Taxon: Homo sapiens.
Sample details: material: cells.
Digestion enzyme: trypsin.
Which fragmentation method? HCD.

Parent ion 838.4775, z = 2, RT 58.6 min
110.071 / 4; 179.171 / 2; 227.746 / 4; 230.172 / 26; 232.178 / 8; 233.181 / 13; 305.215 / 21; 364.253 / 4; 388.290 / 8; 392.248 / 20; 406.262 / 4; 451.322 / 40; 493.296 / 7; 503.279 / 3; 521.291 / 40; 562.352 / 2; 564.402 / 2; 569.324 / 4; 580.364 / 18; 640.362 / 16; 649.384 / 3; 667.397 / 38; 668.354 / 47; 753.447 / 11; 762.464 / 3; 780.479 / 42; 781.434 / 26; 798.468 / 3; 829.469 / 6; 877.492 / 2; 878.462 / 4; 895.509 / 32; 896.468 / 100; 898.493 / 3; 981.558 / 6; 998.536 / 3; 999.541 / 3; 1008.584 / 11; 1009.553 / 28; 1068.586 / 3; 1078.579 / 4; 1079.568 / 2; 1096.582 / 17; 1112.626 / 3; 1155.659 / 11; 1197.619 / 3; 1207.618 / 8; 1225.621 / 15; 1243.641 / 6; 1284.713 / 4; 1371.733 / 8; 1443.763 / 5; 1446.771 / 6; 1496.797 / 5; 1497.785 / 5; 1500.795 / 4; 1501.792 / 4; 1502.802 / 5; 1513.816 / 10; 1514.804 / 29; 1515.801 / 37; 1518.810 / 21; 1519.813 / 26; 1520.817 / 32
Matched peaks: 451.322 [y1 +K[+304.2071]]; 580.364 [y2 +E]; 667.397 [y3 +S]; 780.479 [y4 +L]; 895.509 [y5 +D]; 1008.584 [y6 +I]; 1155.659 [y7 +F]; 1284.713 [y8 +E]; 392.248 [b1 +[+304.2071]-S]; 521.291 [b2 +E]; 668.354 [b3 +F]; 781.434 [b4 +I]; 896.468 [b5 +D]; 1009.553 [b6 +L]; 1096.582 [b7 +S]; 1225.621 [b8 +E]; 562.352 [y2-H2O]; 649.384 [y3-H2O]; 762.464 [y4-H2O]; 877.492 [y5-H2O]; 569.324 [y7-H2O^2+]; 503.279 [b2-H2O]; 878.462 [b5-H2O]; 1078.579 [b7-H2O]; 1207.618 [b8-H2O]; 364.253 [a1]; 493.296 [a2]; 640.362 [a3]; 753.447 [a4]; 981.558 [a6]; 1068.586 [a7]; 829.469 [parent-H2O^2+]; 305.215 [whole tag]
Best hit: [+304.2071]-SEFIDLSEK[+304.2071] (confidence 0.99)
Mods: a TMTpro tag on the N-terminus and a TMTpro tag on K9
Formula: C63[13C]14H124N12[15N]4O24
Mass error: +4.7 ppm
Species: Homo sapiens